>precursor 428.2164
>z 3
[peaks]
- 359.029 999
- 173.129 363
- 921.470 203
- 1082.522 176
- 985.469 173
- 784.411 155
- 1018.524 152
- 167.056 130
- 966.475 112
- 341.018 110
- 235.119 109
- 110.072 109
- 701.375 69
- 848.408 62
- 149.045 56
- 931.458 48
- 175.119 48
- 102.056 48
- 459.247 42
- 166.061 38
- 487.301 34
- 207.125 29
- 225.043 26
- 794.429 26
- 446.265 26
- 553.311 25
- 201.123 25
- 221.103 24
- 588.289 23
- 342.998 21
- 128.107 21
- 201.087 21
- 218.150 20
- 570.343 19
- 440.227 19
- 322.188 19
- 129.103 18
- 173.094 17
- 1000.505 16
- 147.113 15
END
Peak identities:
ion	m/z
immonium E	102.056
immonium H	110.072
a2	173.129
y1	175.119
b2	201.123
y2	322.188
y3	459.247
y4	588.289
y5	701.375
y6-CH4SO	784.411
y6	848.408
y7-CH4SO	921.470
y7	985.469
y8-CH4SO	1018.524
y8	1082.522
Top hit: SIPHM[Oxidation]LEHFR
Probability correct: 99%
PTMs: oxidation on M5
Molecular formula: C57H87N17O15S
Calculated monoisotopic mass: 1281.6288 Da
Share of listed intensity explained: 46%
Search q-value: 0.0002
Order taken from the database: S1-I2

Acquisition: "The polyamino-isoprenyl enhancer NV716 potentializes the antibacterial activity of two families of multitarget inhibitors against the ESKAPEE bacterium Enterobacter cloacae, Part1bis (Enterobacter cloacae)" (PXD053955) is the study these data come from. Species sampled: Enterobacter cloacae. The sample: strain: ATCC 23355; material: cell lysate; extract: streptavidin enrichment of click-labelled proteins. Enzymatic digestion was performed using trypsin. Analysis was carried out on Q Exactive Plus. Fragment peaks have been charge-reduced to 1+ wherever their charge could be determined.